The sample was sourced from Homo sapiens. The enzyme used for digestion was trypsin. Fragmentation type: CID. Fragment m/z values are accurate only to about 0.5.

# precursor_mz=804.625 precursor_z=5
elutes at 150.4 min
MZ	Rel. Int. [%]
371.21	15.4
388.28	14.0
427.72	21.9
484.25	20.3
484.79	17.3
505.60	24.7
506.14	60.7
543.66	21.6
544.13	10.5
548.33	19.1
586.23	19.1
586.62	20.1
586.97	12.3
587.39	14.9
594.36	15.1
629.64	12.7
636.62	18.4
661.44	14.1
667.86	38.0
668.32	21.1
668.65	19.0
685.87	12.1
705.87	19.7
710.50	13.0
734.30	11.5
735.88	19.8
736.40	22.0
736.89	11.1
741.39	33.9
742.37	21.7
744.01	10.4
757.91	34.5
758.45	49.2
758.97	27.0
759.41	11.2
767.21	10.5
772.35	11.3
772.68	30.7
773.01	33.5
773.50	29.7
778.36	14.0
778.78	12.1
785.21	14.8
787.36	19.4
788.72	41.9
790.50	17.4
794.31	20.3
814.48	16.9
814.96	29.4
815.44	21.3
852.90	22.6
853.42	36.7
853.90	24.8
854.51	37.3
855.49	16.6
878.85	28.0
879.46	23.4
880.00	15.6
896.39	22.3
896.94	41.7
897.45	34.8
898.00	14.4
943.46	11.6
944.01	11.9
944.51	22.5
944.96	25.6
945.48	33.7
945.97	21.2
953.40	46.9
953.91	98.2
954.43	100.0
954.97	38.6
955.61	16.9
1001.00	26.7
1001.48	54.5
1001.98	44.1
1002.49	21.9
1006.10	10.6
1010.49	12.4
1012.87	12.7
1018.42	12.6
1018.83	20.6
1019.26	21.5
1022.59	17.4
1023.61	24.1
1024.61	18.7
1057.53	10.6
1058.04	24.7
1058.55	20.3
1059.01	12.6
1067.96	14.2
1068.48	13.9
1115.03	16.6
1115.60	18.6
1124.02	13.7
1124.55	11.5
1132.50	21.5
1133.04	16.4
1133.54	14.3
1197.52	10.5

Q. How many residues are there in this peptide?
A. The peptide has 31 residues.

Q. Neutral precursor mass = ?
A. 4018.089 Da, found by subtracting 1.00728 from the m/z and multiplying the difference by 5.

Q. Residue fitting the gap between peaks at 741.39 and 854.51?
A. The observed gap, 113.12, agrees with the residue mass of leucine or isoleucine (L/I), 113.08.

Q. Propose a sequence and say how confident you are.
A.
1) (tmtpro)-AFAM(ox)IIDK(tmtpro)LEEDINSSM(ox)TNSTAASRPPVTLR | confident, 99%

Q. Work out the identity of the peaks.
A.
953.91	y18++
896.94	y17++
854.51	b5+
853.42	y16++
757.91	b8++
741.39	b4+
855.49	b5+ 13C
594.36	b3+

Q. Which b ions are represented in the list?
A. b3, b4, b5 and b8.

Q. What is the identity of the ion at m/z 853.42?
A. m/z 853.42 represents y16++, namely the last 16 residues (SMTNSTAASRPPVTLR), charge 2+.

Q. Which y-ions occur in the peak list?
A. y16, y17 and y18.

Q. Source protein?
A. Poly(rC)-binding protein 1 (PCBP1, Q15365), residues 71 to 101.